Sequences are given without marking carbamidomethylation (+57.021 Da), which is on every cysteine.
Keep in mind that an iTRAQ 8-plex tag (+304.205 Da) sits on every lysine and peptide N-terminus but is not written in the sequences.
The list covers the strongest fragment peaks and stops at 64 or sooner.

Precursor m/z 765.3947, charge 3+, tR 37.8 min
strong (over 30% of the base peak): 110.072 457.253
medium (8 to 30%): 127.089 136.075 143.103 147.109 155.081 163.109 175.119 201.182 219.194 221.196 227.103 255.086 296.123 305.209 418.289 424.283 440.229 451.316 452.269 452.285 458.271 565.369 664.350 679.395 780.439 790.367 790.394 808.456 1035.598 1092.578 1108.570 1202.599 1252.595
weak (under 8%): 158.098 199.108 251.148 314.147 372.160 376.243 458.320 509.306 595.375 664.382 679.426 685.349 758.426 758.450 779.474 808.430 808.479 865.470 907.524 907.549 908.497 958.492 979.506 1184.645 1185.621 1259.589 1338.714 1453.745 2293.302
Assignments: 175.12: y1 | 457.25: y4 | 790.39: y7 | 1202.60: y11 | 1259.59: y12 | 452.29: b1 | 565.37: b2 | 679.40: b3 | 808.46: b4 | 907.52: b5 | 1035.60: b6 | 1092.58: b7 | 440.23: y4-NH3 | 958.49: y9-H2O | 424.28: a1
Best hit: FLNEVQGPESVAFDPQGR
ID confidence: near certain
Calculated monoisotopic mass: 2293.1646 Da
Backbone bonds with an ion: 10 of 17
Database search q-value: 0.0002
Observed mass: 2293.162 Da
Residues the ladder does not order: P8-V11, A12-D14, P15-G17

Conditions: Species of origin: Arachis hypogaea. The sample: run type: fraction series; material: shell; extract: high-pH reversed-phase peptide fraction; itraq channels: mixed treatment conditions. Peptides were generated by digestion with trypsin. Measurements were performed with TripleTOF 5600 as the instrument.